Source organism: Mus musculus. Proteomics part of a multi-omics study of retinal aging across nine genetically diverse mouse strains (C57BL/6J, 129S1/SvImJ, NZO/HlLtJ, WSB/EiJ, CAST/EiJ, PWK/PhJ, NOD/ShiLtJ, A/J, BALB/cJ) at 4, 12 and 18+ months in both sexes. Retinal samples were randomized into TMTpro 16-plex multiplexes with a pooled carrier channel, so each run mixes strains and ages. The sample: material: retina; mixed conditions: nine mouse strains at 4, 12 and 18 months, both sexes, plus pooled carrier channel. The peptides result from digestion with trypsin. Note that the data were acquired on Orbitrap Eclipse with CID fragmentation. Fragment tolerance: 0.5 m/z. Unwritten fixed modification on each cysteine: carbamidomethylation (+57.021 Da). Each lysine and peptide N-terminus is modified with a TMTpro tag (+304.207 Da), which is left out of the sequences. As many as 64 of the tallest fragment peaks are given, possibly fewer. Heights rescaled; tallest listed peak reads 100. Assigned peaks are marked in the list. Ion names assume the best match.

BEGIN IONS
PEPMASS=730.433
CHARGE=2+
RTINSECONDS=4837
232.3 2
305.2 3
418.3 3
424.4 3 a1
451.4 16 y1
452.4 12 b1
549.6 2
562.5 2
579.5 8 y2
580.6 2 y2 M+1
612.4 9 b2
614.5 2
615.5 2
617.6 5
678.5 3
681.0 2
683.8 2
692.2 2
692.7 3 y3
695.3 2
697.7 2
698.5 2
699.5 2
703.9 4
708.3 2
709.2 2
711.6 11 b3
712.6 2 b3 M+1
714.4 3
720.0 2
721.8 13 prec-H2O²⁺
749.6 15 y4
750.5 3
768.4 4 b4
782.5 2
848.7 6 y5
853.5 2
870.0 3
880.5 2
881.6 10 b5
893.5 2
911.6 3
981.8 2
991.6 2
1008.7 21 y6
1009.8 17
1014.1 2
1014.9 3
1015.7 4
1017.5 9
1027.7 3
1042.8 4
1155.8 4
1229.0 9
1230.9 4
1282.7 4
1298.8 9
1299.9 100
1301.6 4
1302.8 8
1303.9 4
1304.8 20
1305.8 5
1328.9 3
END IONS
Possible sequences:
#1 FCVGLQK (confidence 0.99)
Molecular formula: C54[13C]14H112N12[15N]4O16S; Theoretical neutral mass: 1458.8514 Da; Explained intensity: 32%; Bonds covered: 6 of 6; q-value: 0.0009; Protein match: Creatine kinase M-type (Ckm, P07310); Measured neutral mass: 1458.851 Da; Residues whose order the peaks leave open: none